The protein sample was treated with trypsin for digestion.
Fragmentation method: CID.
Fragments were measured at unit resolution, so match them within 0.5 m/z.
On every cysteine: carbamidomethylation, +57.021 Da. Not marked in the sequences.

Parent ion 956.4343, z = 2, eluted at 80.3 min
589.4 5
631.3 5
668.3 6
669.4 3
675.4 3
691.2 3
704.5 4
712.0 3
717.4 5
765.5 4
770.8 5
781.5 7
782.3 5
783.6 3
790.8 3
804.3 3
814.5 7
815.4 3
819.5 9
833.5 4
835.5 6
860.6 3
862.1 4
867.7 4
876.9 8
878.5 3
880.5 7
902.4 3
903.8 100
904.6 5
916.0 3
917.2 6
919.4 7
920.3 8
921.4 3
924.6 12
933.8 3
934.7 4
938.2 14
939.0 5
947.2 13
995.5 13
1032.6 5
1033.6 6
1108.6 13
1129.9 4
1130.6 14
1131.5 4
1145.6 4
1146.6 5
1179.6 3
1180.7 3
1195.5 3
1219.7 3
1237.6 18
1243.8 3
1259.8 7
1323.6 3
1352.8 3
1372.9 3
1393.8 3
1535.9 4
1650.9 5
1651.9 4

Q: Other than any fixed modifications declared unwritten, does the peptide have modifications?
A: Yes. Modification(s): oxidation on M4.

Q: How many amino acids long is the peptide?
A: Number of residues: 16.

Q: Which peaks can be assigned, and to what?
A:
589.4	y(5)
717.4	y(6) +Q
880.5	y(7) +Y
995.5	y(8) +D
1108.6	y(9) +L
1237.6	y(10) +E
1393.8	y(12) +GV
835.5	y(14) 2+ +EM[+15.9949]
675.4	b(6)
1032.6	b(9) +ELD
1195.5	b(10) +Y
1323.6	b(11) +Q
1219.7	y(10)-H2O
947.2	p-H2O 2+

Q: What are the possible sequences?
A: LEEM[+15.9949]GVELDYQEDGIR
Est. probability: 99%

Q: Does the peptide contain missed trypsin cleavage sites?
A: There are none.

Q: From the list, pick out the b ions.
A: b6, b9, b10 and b11.

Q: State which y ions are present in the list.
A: y5, y6, y7, y8, y9, y10, y12 and y14.